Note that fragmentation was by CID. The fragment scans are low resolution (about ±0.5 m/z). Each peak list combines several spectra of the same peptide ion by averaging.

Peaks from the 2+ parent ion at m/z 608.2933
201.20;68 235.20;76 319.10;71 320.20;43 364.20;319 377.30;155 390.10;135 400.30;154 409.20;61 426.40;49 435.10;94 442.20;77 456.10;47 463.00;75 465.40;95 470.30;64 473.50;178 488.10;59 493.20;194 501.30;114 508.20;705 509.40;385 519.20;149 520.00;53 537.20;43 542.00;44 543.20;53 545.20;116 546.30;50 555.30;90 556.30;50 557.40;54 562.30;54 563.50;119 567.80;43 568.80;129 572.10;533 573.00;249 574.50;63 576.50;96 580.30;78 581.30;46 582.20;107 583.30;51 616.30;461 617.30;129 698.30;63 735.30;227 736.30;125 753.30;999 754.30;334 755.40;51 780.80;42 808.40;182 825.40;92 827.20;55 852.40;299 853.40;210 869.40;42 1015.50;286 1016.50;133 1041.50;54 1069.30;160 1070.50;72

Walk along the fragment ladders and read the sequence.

The 2+ precursor at m/z 608.2933 corresponds to a neutral mass of 1214.572 Da.

With water plus a proton (19.018) as the starting point, the y ladder from the C-terminus reads:
y ion 390.10: +371.08 = an unassigned stretch
y ion 519.20: +129.10 = E
y ion 616.30: +97.10 = P
y ion 753.30: +137.00 = H
y ion 852.40: +99.10 = V
y ion 1015.50: +163.10 = Y
Subtracting the last y ion from MH+: 200.08 = a gap that may be A + E, or C + P, or L/I + S, or T + V (this step gives no order)

b series, N-terminal end first, starting from the mass of a proton (1.007):
b ion 364.20: +363.19 = an unassigned stretch
b ion 1069.30: +705.10 = an unassigned stretch
From the final b ion to the whole peptide (MH+ minus water): 128.27 = K/Q

The complement of y 390.10 lies 242.81 from b 1069.30: a gap that may be D + K/Q, or E + N, or G + W, or R + S (this step gives no order)

Reading, N- to C-terminus: <gap 200.08>YVHPE<gap 242.81>(K/Q) (unresolved stretches are given as masses).

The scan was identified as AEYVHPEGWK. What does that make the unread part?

The gap of 200.08 is AE, calculated 200.080.
The gap of 242.81 is GW, calculated 243.101.
Peptide mass: 1214.572 Da (calculated).

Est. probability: 0.99
Marked peaks: y6 (753.30) | y8^2+ (508.20) | y5 (616.30) | y6 13C (754.30) | b3 (364.20) | y7 (852.40) | y8 (1015.50) | y6-H2O (735.30) | y7 13C (853.40) | b7-H2O (808.40) | b9 (1069.30) | y6^2+ (377.30) | y4 (519.20) | y3 (390.10) | y8 13C (1016.50) | y5 13C (617.30) | y4-H2O (501.30) | b5-H2O (582.20) | a4 (435.10) | b9 13C (1070.50) | a9 (1041.50) | b5-H2O 13C (583.30)